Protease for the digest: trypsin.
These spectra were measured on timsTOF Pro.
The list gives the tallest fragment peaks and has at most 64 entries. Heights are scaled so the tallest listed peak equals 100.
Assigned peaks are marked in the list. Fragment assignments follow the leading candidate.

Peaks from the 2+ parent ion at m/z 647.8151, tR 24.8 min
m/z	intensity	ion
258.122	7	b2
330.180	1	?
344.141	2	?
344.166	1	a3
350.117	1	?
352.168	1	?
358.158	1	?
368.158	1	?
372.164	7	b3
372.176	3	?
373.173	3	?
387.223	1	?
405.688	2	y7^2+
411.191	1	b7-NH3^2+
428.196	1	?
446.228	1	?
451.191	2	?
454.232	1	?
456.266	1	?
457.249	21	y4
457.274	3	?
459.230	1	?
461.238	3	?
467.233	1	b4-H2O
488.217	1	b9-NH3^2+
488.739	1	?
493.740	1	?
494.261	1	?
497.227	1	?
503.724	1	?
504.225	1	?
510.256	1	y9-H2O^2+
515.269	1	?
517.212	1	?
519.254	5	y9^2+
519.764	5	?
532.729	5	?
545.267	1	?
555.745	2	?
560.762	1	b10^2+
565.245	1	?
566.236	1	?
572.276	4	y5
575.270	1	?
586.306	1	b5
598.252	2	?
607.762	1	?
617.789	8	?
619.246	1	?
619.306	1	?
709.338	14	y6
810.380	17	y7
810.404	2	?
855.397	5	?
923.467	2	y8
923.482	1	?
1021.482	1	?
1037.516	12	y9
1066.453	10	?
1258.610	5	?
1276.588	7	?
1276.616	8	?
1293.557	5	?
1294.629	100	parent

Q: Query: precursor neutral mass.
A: 1293.616 Da, from (m/z − 1.00728) × 2.

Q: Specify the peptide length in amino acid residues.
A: It has 11 residues.

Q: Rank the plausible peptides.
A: AWNLTHDGPQR, probability 99%